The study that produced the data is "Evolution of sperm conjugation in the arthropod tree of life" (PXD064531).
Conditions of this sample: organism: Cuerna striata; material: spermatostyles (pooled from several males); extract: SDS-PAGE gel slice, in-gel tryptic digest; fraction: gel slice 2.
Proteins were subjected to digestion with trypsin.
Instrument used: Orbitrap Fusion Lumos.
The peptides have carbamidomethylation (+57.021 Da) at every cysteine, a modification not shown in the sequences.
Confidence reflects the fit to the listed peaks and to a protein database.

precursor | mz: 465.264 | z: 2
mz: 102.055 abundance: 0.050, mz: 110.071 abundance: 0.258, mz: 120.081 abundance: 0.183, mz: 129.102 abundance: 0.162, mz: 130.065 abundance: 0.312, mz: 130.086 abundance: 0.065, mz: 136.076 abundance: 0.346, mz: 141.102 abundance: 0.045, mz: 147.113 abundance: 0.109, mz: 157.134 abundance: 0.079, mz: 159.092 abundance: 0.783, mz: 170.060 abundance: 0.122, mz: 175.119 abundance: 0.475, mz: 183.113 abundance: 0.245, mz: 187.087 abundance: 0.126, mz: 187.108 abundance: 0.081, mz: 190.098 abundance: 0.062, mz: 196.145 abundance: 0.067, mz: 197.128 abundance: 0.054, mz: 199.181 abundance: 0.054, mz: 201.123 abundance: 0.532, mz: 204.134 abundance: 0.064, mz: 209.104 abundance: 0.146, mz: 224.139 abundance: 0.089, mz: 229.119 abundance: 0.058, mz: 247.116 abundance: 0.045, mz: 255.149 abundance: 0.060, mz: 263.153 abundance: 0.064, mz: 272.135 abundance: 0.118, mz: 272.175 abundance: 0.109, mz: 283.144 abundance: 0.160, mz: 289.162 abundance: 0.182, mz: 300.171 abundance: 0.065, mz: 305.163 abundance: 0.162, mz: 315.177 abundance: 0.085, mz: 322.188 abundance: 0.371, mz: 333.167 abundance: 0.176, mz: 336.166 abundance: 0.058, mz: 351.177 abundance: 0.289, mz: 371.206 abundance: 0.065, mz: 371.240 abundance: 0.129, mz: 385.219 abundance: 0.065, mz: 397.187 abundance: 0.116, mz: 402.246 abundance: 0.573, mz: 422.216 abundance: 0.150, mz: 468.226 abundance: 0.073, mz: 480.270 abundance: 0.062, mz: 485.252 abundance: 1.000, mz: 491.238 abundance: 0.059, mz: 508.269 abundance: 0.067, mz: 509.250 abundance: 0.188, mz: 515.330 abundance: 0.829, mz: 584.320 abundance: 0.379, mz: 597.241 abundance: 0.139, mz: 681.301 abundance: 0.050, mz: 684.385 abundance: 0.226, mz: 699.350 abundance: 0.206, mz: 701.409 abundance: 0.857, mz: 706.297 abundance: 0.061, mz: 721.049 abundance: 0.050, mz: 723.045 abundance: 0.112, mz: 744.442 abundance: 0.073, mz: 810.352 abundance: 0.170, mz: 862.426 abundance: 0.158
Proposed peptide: EVWLINR
Match confidence: leaning, 80%
Alternative assignments: EVWLLNR - doubtful, 20%
These differ only by I and L, which have the same mass.
Neutral mass: 928.513 Da
Peak annotations under the best match: {"a1+": 102.055, "imm(W)": 159.092, "y1+": 175.119, "a2+": 201.123, "b2+": 229.119, "y2-NH3+": 272.135, "y2+": 289.162, "y3-NH3+": 385.219, "b3-H2O+": 397.187, "y3+": 402.246, "y4+": 515.330, "y5-NH3+": 684.385, "y5+": 701.409}
Likely also present: NVHASWDVYFR (3+), giving y2+ 322.188, b3+ 351.177, b4+ 422.216, y3+ 485.252, b5+ 509.250, y4+ 584.320, y5+ 699.350, b7+ 810.352